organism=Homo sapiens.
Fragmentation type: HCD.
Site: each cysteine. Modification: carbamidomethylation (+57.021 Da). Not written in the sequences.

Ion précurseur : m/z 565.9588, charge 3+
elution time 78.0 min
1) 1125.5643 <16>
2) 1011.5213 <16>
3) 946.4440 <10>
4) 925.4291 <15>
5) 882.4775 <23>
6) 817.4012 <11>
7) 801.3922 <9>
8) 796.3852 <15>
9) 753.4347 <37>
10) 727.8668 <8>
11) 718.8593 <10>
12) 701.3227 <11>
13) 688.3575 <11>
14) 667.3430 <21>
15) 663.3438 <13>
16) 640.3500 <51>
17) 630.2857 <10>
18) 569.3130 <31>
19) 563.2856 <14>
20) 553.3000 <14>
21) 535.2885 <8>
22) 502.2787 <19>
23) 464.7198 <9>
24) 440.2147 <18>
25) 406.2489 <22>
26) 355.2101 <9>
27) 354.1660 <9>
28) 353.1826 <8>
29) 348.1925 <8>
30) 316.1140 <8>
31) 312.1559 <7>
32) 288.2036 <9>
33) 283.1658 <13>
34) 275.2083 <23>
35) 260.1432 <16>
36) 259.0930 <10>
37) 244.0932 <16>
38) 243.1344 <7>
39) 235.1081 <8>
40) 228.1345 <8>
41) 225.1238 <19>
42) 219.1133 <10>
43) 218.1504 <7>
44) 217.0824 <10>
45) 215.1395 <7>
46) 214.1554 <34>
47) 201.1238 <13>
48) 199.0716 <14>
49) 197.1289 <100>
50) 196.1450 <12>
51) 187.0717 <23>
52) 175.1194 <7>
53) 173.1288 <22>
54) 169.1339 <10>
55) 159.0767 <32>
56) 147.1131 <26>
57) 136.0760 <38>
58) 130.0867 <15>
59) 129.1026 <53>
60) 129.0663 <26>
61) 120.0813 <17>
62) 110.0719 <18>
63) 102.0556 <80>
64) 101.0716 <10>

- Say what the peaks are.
  147.1131 (y(1) +K), 275.2083 (y(2) +K), 406.2489 (y(3) +M), 569.3130 (y(4) +Y), 640.3500 (y(5) +A), 753.4347 (y(6) +L), 882.4775 (y(7) +E), 1011.5213 (y(8) +E), 1125.5643 (y(9) +N), 563.2856 (y(9) 2+), 663.3438 (y(11) 2+ +SL), 727.8668 (y(12) 2+ +E), 129.1026 (y(1)-H2O), 130.0867 (y(1)-NH3), 718.8593 (y(12)-H2O 2+), 225.1238 (b(2)-NH3), 353.1826 (b(3)-H2O), 354.1660 (b(3)-NH3), 440.2147 (b(4)-H2O), 553.3000 (b(5)-H2O), 667.3430 (b(6)-H2O), 796.3852 (b(7)-H2O), 925.4291 (b(8)-H2O), 101.0716 (a(1)), 214.1554 (a(2)), 173.1288 (int(SL-CO)), 199.0716 (int(ES-H2O)), 201.1238 (int(SL)), 215.1395 (int(IE-CO)), 217.0824 (int(ES)), 228.1345 (int(LN)), 235.1081 (int(AY)), 243.1344 (int(IE)), 244.0932 (int(NE)), 259.0930 (int(EE)), 260.1432 (int(MK)), 348.1925 (int(LAY)), 102.0556 (imm(E)), 136.0760 (imm(Y))

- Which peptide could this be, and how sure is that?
  QIESLNEELAYMKK
Estimated probability: 99%
Could also be: nothing close

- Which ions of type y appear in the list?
  y1, y2, y3, y4, y5, y6, y7, y8, y9, y11 and y12.

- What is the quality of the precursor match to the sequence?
  We calculate m/z 565.9589, so the error is -0.2 ppm.

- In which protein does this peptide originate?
  Keratin, type I cytoskeletal 12 (KRT12, Q99456), residues 252 to 265 (other genes whose proteins hold it: 1).

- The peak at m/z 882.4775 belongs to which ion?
  That's y(7) at m/z 882.4775, in other words the last 7 residues (ELAYMKK), charge 1+.